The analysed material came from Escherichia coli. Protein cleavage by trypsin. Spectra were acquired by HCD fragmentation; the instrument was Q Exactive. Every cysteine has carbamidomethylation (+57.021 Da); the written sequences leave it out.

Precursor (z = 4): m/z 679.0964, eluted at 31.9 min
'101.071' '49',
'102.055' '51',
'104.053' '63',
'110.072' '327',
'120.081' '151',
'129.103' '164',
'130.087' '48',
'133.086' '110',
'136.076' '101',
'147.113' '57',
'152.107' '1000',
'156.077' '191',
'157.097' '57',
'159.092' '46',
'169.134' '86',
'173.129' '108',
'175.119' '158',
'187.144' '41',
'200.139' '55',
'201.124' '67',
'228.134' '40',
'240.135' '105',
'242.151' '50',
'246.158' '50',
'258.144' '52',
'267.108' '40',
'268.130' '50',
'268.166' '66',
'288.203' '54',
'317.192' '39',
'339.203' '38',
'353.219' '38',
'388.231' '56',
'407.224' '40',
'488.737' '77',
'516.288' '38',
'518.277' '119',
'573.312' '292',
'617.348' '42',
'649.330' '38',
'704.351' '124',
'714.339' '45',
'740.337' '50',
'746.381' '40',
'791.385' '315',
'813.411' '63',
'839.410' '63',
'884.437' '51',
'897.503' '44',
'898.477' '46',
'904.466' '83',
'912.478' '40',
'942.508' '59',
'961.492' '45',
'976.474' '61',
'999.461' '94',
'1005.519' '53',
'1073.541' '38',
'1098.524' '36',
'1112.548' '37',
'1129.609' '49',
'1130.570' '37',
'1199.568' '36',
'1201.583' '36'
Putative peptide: IQNAGTEVVEAK[+68.0262]AGGGSATLSMGQAAAR
Chance of being right: 0.99
Modifications: crotonylation on K12
Formula: C112H189N35O41S
Theoretical neutral mass: 2712.3501 Da
Bonds covered: 15 of 27
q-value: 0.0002
Source protein: Malate dehydrogenase (mdh, P61891)
Location: 206-233
Protein's organism: Escherichia coli
Measured neutral mass: 2712.356 Da
Marked peaks: 101.071 Q immonium | 102.055 E immonium | 104.053 M immonium | 175.119 y(1) | 242.151 b(2) | 246.158 y(2) | 317.192 y(3) | 339.203 AK[+68.0262]A internal | 388.231 y(4) | 516.288 y(5) | 573.312 y(6) | 704.351 y(7) | 714.339 b(7) | 791.385 y(8) | 813.411 b(8) | 904.466 y(9) | 912.478 b(9) | 1005.519 y(10) | 1112.548 b(11)